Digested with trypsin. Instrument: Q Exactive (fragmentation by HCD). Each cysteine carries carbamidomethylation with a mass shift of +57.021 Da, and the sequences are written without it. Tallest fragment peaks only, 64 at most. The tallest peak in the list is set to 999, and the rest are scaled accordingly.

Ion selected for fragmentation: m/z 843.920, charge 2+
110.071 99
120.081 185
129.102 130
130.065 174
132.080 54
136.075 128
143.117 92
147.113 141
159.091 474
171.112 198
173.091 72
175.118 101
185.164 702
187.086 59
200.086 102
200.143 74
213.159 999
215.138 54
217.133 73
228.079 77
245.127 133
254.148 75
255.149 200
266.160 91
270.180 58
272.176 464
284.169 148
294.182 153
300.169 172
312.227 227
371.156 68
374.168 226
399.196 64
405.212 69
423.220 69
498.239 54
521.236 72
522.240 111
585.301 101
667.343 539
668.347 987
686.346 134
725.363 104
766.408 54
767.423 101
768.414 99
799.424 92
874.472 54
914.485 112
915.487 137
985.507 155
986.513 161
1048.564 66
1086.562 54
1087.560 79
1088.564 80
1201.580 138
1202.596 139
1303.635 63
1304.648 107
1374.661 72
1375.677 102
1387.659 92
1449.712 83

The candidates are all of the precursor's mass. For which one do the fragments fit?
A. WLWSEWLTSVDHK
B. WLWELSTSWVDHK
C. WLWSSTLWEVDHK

Select A (WLWSEWLTSVDHK). Series b and y, matched ions: 10 for A, 6 for B and 6 for C.

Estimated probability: 0.99
Peak identities:
668.347,y6-H2O+
159.091,Imm-W
272.176,a2+
300.169,b2+
986.513,y8+ isotope
985.507,y8+
284.169,y2+
147.113,y1+
1201.580,y10+
686.346,y6+
129.102,y1-H2O+
585.301,y5+
110.071,Imm-H
799.424,y7+
1387.659,y11+
266.160,y2-H2O+
399.196,y3+